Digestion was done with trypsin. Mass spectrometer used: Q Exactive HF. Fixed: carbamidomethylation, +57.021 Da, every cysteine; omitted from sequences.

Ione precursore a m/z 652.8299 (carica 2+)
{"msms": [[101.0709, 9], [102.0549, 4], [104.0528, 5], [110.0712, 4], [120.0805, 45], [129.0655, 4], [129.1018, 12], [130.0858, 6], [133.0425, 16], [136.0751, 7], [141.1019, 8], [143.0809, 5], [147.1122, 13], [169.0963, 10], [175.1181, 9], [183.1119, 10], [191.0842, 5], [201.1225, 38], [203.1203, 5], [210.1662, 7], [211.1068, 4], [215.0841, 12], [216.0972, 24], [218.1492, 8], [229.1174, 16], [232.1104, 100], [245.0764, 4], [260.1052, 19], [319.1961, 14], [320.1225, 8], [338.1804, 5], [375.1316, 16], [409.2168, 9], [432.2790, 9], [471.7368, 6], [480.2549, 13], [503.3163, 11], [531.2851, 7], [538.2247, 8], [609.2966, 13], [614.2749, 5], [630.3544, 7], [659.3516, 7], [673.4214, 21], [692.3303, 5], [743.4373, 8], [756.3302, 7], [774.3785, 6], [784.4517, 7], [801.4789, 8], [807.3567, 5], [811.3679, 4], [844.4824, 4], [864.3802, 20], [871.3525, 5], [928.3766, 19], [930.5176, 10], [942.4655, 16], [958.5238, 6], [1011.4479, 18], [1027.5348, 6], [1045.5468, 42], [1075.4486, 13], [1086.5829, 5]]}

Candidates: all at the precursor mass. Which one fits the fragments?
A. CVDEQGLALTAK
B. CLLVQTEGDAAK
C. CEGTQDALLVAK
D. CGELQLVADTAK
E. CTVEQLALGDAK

A: CVDEQGLALTAK. b and y ion matches: 11 for A, 2 for B, 2 for C, 3 for D and 2 for E.

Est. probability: 99%
Explained peaks: Q immonium 101.0709; E immonium 102.0549; y_1-H2O 129.1018; y_1-NH3 130.0858; a_1 133.0425; y_1 147.1122; y_2-NH3 201.1225; y_2 218.1492; a_2 232.1104; int(DE) 245.0764; b_2 260.1052; y_3 319.1961; b_3 375.1316; y_4 432.2790; y_5 503.3163; y_7 673.4214; y_8-NH3 784.4517; y_8 801.4789; y_9 930.5176; y_10-H2O 1027.5348; y_10 1045.5468